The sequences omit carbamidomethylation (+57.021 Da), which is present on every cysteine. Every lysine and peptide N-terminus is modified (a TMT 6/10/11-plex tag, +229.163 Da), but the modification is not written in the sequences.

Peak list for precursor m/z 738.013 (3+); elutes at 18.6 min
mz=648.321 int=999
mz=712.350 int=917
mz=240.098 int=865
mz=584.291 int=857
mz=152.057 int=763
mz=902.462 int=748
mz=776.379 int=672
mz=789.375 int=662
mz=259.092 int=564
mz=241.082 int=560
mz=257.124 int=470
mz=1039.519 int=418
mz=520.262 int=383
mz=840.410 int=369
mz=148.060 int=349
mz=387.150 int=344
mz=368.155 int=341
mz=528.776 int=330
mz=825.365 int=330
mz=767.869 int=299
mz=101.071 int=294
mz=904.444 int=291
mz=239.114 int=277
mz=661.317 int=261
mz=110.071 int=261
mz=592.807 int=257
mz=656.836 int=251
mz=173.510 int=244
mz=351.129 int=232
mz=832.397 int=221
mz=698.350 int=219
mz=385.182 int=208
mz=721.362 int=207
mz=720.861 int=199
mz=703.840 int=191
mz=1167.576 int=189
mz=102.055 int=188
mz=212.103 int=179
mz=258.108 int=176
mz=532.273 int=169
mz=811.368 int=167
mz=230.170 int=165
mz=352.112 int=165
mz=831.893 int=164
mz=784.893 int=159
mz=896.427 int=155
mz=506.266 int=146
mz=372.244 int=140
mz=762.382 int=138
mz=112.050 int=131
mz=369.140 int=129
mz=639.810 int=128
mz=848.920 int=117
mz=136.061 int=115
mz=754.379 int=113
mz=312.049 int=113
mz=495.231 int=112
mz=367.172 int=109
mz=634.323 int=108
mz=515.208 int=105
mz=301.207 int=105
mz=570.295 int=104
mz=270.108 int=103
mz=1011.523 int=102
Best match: AACEQLHQQQQQQQEE (prob. 99%)
PTMs: only the fixed ones
Formula: C86[13C]4H143N28[15N]O34S
Bond coverage: 14 of 15
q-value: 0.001
Protein match: Transcriptional activator protein Pur-alpha (PURA, Q00577)
Protein positions: 290-305
Taxon: Homo sapiens
Observed mass: 2211.017 Da
Cleavage: one end was not made by the enzyme
Stretches of unproven order: Q14-E15
Peak labels:
648.321	b9²⁺
712.350	b10²⁺
240.098	int. EQ-H2O
584.291	b8²⁺
902.462	b6
776.379	b11²⁺
789.375	b5
259.092	y2-H2O
257.124	int. QQ
1039.519	b7
520.262	b7²⁺
840.410	b12²⁺
148.060	y1
387.150	y3-H2O
767.869	b11-NH3²⁺
101.071	Q immonium
904.444	b13²⁺
661.317	b4
110.071	H immonium
832.397	b12-NH3²⁺ M+1
385.182	int. QQQ
703.840	b10-NH3²⁺
1167.576	b8
102.055	E immonium
258.108	int. EQ
532.273	b3
230.170	intact tag
831.893	b12-NH3²⁺
372.244	b2
639.810	b9-NH3²⁺
515.208	y4-H2O
301.207	b1
1011.523	a7

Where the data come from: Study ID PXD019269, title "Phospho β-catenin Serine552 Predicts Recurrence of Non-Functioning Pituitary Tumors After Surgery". The sample comes from Homo sapiens. Sample conditions: material: pituitary tumour tissue; clinical group: non-functioning pituitary tumour; extract: TiO2 phosphopeptide enrichment; tmt channels: non-invasive/non-recurrent (126), invasive (127, 129), recurrent (130); fraction: bRPLC fraction 5. Digestion enzyme: trypsin. Fragmentation was carried out by HCD, with LTQ Orbitrap as the instrument.